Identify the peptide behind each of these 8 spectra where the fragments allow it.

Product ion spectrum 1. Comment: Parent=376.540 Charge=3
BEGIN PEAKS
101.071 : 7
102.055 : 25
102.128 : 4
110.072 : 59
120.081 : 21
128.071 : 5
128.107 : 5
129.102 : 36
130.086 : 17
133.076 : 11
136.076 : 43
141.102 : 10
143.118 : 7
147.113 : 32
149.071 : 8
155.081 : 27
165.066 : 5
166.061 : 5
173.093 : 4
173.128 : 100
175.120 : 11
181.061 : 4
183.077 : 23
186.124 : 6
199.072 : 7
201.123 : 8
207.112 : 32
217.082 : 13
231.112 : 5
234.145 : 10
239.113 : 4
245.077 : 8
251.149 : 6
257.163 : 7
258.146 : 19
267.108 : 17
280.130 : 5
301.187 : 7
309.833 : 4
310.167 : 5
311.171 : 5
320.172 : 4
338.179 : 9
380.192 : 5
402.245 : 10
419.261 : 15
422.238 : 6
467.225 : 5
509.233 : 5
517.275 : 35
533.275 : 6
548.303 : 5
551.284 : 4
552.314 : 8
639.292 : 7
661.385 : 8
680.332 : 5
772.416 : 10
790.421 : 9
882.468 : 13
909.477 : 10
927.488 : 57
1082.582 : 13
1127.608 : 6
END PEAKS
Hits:
1. SIHELEK[+57.0215]SK (0.75)
Peak identities:
147.113 → y1
234.145 → y2
419.261 → y3
548.303 → y4
661.385 → y5
790.421 → y6
927.488 → y7
309.833 → y7+++
201.123 → b2
338.179 → b3
467.225 → b4
129.102 → y1-H2O
130.086 → y1-NH3
772.416 → y6-H2O
909.477 → y7-H2O
320.172 → b3-H2O
173.128 → a2
1127.608 → p
239.113 → internal-HE-CO
251.149 → internal-IH
267.108 → internal-HE
380.192 → internal-IHE
509.233 → internal-HELE
102.055 → imm E
110.072 → imm H

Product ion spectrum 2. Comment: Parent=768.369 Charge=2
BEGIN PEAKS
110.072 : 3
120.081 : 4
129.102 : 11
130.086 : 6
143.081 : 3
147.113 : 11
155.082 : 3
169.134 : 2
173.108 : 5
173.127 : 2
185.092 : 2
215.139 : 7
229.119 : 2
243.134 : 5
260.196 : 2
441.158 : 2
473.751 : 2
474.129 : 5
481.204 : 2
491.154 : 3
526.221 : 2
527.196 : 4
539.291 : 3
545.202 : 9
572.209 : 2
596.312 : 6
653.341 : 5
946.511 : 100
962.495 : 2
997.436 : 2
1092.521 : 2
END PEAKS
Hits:
1. DGM[+15.9949]NGVPGPVGPP[+15.9949]GPR (0.35)
Peak identities:
539.291 → y5
596.312 → y6
946.511 → y10
491.154 → b5
997.436 → b11
474.129 → b5-NH3
526.221 → b6-CH4SO
572.209 → b6-H2O
155.082 → internal-PG

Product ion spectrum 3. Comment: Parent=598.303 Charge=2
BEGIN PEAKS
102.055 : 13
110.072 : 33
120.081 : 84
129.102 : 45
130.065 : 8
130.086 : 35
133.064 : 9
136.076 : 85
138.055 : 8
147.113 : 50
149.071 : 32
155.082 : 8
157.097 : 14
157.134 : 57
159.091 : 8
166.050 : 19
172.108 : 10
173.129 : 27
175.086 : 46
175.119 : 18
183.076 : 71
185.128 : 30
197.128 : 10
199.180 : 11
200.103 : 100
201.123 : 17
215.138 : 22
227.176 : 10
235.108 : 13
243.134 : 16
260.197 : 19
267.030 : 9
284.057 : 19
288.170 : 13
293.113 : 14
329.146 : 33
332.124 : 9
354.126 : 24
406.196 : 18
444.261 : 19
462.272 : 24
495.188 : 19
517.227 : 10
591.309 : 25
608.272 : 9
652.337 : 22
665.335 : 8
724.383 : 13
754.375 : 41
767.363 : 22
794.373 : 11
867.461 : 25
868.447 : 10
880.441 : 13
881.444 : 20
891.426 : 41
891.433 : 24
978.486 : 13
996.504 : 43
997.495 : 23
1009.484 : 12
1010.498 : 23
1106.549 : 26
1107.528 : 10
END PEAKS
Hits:
1. AQELYEW[+15.9949]IK (0.90)
Peak identities:
147.113 → y1
260.197 → y2
462.272 → y3
591.309 → y4
754.375 → y5
867.461 → y6
996.504 → y7
200.103 → b2
329.146 → b3
129.102 → y1-H2O
130.086 → y1-NH3
444.261 → y3-H2O
978.486 → y7-H2O
1106.549 → y8-H2O
1107.528 → y8-NH3
183.076 → b2-NH3
172.108 → a2
406.196 → internal-ELY
495.188 → internal-YEW[+15.9949]
608.272 → internal-LYEW[+15.9949]
102.055 → imm E
136.076 → imm Y
159.091 → imm W

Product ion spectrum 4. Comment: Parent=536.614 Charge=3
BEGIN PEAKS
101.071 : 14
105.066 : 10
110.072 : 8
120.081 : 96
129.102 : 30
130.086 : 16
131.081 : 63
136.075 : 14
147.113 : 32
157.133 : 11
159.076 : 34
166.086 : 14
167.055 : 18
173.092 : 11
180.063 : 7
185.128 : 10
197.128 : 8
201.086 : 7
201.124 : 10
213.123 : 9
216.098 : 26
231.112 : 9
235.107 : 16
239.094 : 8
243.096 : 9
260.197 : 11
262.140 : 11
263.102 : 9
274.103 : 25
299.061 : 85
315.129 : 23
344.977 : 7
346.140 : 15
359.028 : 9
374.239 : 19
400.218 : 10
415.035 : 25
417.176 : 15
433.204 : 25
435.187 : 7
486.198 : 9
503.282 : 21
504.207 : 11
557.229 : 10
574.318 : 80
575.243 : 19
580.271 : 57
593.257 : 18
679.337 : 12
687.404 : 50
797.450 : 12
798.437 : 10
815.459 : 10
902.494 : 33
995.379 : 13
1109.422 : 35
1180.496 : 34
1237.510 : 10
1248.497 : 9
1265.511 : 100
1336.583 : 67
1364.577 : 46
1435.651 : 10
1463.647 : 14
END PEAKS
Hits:
1. SADFTAISQIAENLK (0.99)
Peak identities:
147.113 → y1
260.197 → y2
374.239 → y3
503.282 → y4
574.318 → y5
687.404 → y6
815.459 → y7
902.494 → y8
159.076 → b2
274.103 → b3
593.257 → b6
129.102 → y1-H2O
130.086 → y1-NH3
797.450 → y7-H2O
798.437 → y7-NH3
504.207 → b5-H2O
575.243 → b6-H2O
131.081 → a2
315.129 → internal-AEN
400.218 → internal-AISQ
435.187 → internal-ADFT
101.071 → imm Q
120.081 → imm F

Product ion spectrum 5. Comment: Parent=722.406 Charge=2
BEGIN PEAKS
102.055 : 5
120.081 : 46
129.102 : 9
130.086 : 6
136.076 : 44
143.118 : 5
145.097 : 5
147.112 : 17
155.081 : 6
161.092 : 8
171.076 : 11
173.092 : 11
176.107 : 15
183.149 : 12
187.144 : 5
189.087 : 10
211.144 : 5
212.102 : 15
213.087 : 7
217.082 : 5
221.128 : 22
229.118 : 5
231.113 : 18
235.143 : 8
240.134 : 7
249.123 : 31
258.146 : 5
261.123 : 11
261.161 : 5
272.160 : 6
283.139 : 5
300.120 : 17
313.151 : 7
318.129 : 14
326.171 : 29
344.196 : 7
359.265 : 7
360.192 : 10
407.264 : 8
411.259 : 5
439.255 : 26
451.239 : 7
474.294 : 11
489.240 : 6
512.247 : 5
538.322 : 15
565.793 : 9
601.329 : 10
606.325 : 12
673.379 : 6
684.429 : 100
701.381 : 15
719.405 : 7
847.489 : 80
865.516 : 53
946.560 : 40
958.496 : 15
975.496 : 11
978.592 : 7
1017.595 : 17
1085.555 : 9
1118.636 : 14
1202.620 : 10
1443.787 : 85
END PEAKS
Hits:
1. TSEFLPYVVFIK as its M+1 isotope (0.90)
Peak identities:
147.112 → y1
407.264 → y3
865.516 → y7
978.592 → y8
189.087 → b2
318.129 → b3
129.102 → y1-H2O
130.086 → y1-NH3
171.076 → b2-H2O
300.120 → b3-H2O
161.092 → a2
360.192 → internal-PYV
606.325 → internal-PYVVF
102.055 → imm E
120.081 → imm F
136.076 → imm Y

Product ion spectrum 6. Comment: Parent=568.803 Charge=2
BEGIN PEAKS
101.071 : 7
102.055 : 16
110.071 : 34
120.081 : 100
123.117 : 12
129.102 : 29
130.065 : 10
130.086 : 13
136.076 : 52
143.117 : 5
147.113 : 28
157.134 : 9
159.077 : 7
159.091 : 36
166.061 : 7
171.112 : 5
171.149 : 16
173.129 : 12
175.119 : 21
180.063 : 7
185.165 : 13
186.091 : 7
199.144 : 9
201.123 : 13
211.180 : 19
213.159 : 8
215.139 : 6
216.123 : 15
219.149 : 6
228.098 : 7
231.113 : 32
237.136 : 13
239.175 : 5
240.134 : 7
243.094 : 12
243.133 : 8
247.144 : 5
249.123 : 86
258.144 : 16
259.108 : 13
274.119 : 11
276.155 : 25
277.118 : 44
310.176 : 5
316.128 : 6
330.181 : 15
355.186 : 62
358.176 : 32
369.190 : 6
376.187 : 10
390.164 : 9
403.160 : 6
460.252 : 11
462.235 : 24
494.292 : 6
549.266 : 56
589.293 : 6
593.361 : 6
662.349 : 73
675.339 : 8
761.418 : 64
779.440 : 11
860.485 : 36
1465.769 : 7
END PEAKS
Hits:
1. EFVVLSWEK (0.99)
Peak identities:
147.113 → y1
276.155 → y2
462.235 → y3
549.266 → y4
662.349 → y5
761.418 → y6
860.485 → y7
277.118 → b2
376.187 → b3
129.102 → y1-H2O
130.086 → y1-NH3
258.144 → y2-H2O
259.108 → b2-H2O
358.176 → b3-H2O
102.055 → a1
249.123 → a2
171.149 → internal-VV-CO
173.129 → internal-LS-CO
185.165 → internal-VL-CO
199.144 → internal-VV
201.123 → internal-LS
213.159 → internal-VL
219.149 → internal-FV-CO
247.144 → internal-FV
274.119 → internal-SW
316.128 → internal-WE
403.160 → internal-SWE
120.081 → imm F
159.091 → imm W

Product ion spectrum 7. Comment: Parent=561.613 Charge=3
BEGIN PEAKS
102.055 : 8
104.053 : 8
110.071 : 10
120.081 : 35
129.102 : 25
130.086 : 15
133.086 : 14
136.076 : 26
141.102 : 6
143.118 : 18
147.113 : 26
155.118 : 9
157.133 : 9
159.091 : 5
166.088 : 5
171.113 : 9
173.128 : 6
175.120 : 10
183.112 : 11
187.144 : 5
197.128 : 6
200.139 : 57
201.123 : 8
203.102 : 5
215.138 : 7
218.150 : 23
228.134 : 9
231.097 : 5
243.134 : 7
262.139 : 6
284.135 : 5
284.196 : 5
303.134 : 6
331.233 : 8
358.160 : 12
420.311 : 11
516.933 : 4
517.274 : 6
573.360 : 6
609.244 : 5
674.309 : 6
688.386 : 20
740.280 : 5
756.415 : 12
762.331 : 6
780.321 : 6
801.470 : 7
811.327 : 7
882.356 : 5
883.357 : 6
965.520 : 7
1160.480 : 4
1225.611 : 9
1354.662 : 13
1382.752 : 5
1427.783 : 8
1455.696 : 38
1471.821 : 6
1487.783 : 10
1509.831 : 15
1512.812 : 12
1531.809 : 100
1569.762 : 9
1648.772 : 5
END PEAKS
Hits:
1. NLTEEMAALDEIIAK and a sodium ion in place of a proton (+21.982 Da), position not fixed by the fragments (0.90)
Peak identities:
147.113 → y1
218.150 → y2
331.233 → y3
573.360 → y5
688.386 → y6
801.470 → y7
1225.611 → y11
1354.662 → y12
1455.696 → y13
228.134 → b2
609.244 → b5
811.327 → b7
882.356 → b8
129.102 → y1-H2O
130.086 → y1-NH3
201.123 → y2-NH3
200.139 → a2
358.160 → internal-LDE
102.055 → imm E
104.053 → imm M

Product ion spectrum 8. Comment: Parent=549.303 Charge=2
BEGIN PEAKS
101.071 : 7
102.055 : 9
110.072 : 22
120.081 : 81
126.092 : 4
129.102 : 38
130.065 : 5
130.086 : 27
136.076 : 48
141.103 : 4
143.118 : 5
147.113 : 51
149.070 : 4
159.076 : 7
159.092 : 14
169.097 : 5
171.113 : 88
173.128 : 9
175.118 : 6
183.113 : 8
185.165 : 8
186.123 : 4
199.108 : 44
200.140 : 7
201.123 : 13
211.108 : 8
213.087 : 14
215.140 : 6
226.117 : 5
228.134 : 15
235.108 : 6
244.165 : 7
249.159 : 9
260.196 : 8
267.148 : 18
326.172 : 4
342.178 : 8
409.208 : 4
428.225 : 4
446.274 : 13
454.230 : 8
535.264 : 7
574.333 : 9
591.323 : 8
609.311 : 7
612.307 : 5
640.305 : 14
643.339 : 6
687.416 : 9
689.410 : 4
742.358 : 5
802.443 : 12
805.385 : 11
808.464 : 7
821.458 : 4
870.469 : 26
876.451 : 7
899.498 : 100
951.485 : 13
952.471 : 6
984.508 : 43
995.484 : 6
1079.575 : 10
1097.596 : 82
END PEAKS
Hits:
1. PTPDIQWLK (0.99)
Peak identities:
147.113 → y1
260.196 → y2
446.274 → y3
574.333 → y4
687.416 → y5
802.443 → y6
899.498 → y7
199.108 → b2
951.485 → b8
129.102 → y1-H2O
130.086 → y1-NH3
171.113 → a2
1097.596 → p
326.172 → internal-PDI
428.225 → internal-IQW
454.230 → internal-PDIQ
640.305 → internal-PDIQW
101.071 → imm Q
159.092 → imm W

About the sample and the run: The material is from Danio rerio. Peptides were generated by digestion with trypsin. The data come from Q Exactive. Fragment m/z values are singly charged equivalents where a charge could be assigned, and as recorded otherwise.